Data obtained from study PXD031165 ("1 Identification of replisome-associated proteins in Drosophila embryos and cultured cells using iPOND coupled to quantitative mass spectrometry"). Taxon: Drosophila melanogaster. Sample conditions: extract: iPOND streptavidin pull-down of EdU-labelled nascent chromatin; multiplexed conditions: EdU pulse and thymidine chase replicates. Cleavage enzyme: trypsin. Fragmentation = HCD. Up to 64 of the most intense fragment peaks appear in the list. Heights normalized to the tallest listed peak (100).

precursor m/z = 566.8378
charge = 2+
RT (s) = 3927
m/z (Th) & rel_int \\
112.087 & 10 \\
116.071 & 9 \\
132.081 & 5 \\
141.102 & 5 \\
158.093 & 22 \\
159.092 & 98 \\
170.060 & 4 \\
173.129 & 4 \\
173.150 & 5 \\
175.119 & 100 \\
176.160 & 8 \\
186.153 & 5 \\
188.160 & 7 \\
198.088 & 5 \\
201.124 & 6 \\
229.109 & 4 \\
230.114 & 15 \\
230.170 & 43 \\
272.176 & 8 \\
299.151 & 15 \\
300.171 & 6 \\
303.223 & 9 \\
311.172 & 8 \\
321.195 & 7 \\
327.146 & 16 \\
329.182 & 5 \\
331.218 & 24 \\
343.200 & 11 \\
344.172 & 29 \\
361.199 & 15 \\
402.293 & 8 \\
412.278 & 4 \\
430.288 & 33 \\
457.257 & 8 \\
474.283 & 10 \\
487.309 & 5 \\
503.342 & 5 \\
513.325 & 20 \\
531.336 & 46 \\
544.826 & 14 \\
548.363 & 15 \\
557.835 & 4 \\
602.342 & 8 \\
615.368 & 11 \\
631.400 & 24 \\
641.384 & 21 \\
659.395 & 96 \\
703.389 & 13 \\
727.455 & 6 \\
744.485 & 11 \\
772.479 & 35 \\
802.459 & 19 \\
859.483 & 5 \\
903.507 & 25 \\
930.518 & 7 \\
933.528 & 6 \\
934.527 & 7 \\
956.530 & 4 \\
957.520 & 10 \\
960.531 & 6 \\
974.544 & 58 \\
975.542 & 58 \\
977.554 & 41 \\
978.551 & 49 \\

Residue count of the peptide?
Its length is 7 residues.

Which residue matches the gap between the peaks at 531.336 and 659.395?
Observed 128.059, residue mass 128.059, matched to glutamine (Q).

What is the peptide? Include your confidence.
[+229.1629]-TVTQLWR (confident)

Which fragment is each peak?
112.087 imm(R-NH3); 158.093 y1-NH3; 159.092 imm(W); 173.129 int(VT-CO); 175.119 y1; 201.124 int(VT); 230.114 int(TQ); 230.170 cleaved tag; 272.176 int(LW-CO); 300.171 int(LW); 303.223 a1; 311.172 int(VTQ-H2O); 329.182 int(VTQ); 331.218 b1; 343.200 int(TQL); 344.172 y2-NH3; 361.199 y2; 402.293 a2; 412.278 b2-H2O; 430.288 b2; 457.257 y3-NH3; 474.283 y3; 503.342 a3; 513.325 b3-H2O; 531.336 b3; 557.835 precursor-H2O²⁺; 602.342 y4; 631.400 a4; 641.384 b4-H2O; 659.395 b4; 703.389 y5; 744.485 a5; 772.479 b5; 802.459 y6

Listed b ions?
b1, b2, b3, b4 and b5.

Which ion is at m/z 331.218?
m/z 331.218 is labelled b1, which refers to the first residue (T), charge 1+.